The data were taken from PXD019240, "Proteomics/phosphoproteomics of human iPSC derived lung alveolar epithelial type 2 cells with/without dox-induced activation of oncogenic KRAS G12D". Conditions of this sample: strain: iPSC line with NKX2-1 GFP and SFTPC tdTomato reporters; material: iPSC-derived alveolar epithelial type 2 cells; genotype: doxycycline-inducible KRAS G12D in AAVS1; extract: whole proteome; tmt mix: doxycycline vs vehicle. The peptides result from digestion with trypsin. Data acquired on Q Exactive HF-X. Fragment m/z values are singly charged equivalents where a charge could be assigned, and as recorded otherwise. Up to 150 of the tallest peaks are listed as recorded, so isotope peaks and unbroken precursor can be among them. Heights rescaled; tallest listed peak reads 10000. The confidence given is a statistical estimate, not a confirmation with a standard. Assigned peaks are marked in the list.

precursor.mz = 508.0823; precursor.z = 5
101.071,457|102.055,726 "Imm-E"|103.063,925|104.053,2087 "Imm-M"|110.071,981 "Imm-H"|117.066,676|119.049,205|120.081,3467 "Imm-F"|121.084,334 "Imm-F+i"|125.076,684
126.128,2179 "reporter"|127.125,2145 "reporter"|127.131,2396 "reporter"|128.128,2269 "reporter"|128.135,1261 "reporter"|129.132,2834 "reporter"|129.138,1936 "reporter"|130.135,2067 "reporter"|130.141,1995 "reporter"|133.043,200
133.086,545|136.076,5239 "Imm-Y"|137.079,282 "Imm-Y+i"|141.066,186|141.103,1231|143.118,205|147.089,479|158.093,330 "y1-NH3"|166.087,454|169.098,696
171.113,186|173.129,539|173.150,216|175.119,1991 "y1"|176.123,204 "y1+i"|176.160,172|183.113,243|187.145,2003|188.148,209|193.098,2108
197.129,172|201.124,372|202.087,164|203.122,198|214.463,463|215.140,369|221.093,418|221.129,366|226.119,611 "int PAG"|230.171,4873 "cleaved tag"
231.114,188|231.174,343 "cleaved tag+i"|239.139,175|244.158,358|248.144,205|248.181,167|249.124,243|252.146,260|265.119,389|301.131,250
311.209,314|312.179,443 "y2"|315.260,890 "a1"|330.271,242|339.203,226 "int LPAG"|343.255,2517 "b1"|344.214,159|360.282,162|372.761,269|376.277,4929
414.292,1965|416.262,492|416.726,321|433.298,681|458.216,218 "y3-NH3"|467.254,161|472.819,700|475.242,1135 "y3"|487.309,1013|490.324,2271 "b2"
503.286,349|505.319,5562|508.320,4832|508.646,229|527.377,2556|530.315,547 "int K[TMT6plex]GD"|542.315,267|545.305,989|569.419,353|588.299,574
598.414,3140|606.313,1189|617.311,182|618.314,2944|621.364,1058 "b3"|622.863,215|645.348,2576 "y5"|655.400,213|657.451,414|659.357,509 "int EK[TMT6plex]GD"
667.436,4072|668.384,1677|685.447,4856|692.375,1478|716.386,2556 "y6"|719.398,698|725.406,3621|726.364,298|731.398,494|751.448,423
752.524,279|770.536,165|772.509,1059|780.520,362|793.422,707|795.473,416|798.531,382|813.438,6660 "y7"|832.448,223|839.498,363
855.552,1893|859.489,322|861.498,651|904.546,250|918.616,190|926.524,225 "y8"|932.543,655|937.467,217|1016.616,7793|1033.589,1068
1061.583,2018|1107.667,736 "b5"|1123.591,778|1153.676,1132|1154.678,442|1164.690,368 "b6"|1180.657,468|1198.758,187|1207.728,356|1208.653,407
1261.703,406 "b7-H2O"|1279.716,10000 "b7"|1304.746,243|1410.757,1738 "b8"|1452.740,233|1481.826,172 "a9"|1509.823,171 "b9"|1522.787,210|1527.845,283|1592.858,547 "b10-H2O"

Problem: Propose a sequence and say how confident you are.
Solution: [TMT6plex]-IFMEK[TMT6plex]GDMVTLPAGIYHR
Estimated confidence: 0.99